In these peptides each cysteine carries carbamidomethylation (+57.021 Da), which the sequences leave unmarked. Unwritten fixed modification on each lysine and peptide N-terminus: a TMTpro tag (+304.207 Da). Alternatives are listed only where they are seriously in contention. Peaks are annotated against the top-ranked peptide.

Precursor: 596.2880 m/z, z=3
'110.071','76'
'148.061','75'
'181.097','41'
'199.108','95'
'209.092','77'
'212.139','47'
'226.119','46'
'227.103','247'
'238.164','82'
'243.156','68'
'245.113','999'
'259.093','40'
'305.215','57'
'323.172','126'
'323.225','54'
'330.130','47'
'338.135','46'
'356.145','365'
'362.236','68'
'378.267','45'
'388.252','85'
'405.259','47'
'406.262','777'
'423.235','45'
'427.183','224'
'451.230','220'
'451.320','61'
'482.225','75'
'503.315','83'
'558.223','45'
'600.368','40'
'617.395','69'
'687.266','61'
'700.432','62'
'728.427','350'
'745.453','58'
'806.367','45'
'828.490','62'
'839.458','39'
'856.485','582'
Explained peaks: y1 +E (148.061) | y2 +P (245.113) | b1 +T (406.262) | b2 +P (503.315) | b3 +P (600.368) | b4 +Q (728.427) | b5 +Q (856.485) | y2-H2O (227.103) | y3-H2O (356.145) | y5-H2O (558.223) | y6-H2O (687.266) | b5-NH3 (839.458) | a1 (378.267) | a4 (700.432) | a5 (828.490) | int. PQ (226.119) | int. EE (259.093) | int. PPQ (323.172) | int. EEA (330.130) | int. PEEA (427.183) | int. PPQQ (451.230) | tag ion (305.215)
Leading candidate: TPPQQPEEAMEPE - high
Formula: C70[13C]7H120N16[15N]2O28S
Theoretical neutral mass: 1785.8416 Da
Mass error: +0.3 ppm
Explained intensity: 80%
Protein: Calcium/calmodulin-dependent protein kinase kinase 2 (Camkk2, O88831)
Protein's organism: Rattus norvegicus
Measured neutral mass: 1785.842 Da

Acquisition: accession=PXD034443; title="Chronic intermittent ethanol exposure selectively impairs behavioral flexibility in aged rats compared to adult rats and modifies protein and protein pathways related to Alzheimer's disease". Sample organism: Rattus norvegicus. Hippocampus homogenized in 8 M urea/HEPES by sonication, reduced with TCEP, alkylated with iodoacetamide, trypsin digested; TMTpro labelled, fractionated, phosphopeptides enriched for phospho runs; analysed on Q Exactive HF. Sample conditions: material: hippocampus; time: young adult (8 weeks old at start); tmt mix: ethanol gavage and water gavage rats; fraction: 1. The peptides come from proteins digested with trypsin. Acquisition instrument: Q Exactive HF.